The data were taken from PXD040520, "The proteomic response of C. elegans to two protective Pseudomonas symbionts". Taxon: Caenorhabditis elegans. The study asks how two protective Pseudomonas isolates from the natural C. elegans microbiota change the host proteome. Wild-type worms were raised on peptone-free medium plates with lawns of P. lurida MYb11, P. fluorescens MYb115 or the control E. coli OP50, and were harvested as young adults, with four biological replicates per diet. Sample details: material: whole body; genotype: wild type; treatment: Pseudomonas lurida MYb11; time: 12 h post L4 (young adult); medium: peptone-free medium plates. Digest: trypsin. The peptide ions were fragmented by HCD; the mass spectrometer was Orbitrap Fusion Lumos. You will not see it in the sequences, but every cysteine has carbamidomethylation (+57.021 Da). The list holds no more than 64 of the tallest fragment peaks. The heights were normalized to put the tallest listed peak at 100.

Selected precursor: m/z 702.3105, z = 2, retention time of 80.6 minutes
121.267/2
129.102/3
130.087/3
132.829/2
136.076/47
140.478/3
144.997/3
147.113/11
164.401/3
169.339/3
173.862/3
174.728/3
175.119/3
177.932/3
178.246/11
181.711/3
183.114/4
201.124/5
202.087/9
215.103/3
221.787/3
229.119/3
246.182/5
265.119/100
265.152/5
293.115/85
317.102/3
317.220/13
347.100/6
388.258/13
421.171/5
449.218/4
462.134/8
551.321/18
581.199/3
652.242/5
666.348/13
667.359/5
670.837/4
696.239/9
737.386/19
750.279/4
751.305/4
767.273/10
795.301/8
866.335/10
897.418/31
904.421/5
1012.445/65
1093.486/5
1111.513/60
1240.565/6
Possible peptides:
#1 YEVDCADYAAVK (99%)
Monoisotopic mass: 1402.6075 Da; Share of listed intensity explained: 78%; Protein match: START domain-containing protein (C29F5.1, Q18310); Location: 205-216; Species: Caenorhabditis elegans; Precursor neutral mass: 1402.606 Da
Annotation:
- y1, 147.113
- y2, 246.182
- y3, 317.220
- y4, 388.258
- y5, 551.321
- y6, 666.348
- y7, 737.386
- y8, 897.418
- y9, 1012.445
- y10, 1111.513
- y11, 1240.565
- b2, 293.115
- y1-H2O, 129.102
- y1-NH3, 130.087
- a2, 265.119
- EV-CO internal, 201.124
- VD internal, 215.103
- EV internal, 229.119
- ADYA internal, 421.171
- DCAD internal, 462.134
- immonium Y, 136.076